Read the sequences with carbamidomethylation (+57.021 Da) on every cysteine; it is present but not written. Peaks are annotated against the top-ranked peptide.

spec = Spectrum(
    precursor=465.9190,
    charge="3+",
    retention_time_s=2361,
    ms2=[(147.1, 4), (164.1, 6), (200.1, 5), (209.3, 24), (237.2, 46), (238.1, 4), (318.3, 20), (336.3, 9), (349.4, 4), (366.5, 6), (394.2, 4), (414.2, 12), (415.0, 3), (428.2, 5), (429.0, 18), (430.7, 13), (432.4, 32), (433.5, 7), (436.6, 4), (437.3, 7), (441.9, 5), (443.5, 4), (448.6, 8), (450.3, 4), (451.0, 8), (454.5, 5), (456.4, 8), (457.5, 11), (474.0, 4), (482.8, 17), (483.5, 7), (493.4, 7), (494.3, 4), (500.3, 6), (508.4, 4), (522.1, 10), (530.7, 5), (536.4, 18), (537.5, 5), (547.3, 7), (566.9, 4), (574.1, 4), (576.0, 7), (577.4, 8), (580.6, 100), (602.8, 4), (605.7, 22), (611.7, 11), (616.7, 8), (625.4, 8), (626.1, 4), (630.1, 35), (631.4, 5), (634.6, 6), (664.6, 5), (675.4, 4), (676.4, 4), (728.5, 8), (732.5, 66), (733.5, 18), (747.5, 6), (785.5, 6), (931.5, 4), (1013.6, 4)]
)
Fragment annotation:
y1 147.1
a2 209.3
b2 237.2
b3-H2O 318.3
b3 336.3
y7++ 430.7
y3 432.4
y3 iso1 433.5
a4 437.3
y8-H2O++ 457.5
b9++ 482.8
y9-H2O++ 522.1
b5 536.4
b5 iso1 537.5
y4 547.3
b10++ 576.0
y10++ 580.6
b11-H2O++ or b11-NH3++ 616.7
b11++ 625.4
y11++ 630.1
b6 664.6
y5 675.4
y6 732.5
y6 iso1 733.5
y8 931.5
Best candidate: HVVEAKGQDWVK (prob. 0.99)
Modified residues: none
Molecular formula: C63H98N18O18
Matched intensity: 67%
Bonds covered: 11 of 11
Neutral mass: 1394.735 Da
Order not shown by the fragments: none

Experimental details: Experimental condition: material: root nodule bacteroids. The protease here was trypsin. Acquisition details: instrument LTQ Orbitrap, fragmentation CID. Fragment tolerance: 0.5 m/z.